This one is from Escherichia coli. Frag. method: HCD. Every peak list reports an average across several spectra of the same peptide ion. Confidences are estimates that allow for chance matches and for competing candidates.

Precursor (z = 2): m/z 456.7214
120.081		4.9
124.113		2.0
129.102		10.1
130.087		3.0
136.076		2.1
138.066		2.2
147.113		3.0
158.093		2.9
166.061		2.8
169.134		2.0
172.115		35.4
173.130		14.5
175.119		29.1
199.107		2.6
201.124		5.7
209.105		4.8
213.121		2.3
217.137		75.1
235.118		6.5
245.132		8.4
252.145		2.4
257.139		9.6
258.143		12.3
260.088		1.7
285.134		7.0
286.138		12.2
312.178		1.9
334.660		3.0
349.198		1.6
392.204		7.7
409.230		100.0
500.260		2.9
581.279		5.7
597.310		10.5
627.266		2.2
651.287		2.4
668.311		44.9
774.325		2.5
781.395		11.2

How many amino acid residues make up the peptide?
8 amino acid residues.

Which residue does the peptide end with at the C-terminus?
The residue is arginine (R).

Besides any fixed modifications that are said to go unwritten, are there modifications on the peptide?
No modification to report.

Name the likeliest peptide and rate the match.
#1 MLSGDPHR [99%]

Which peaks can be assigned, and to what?
158.093 [y1-NH3] | 173.130 [internal-LS-CO] | 175.119 [y1] | 201.124 [internal-LS] | 217.137 [a2] | 235.118 [internal-PH] | 245.132 [b2] | 258.143 [internal-LSG] | 260.088 [internal-SGD] | 312.178 [y2] | 334.660 [y6++] | 392.204 [y3-NH3] | 409.230 [y3] | 581.279 [y5] | 651.287 [y6-NH3] | 668.311 [y6] | 781.395 [y7]

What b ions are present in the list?
b2.

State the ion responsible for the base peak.
m/z 409.230 is y3: the last 3 residues (PHR), charge 1+.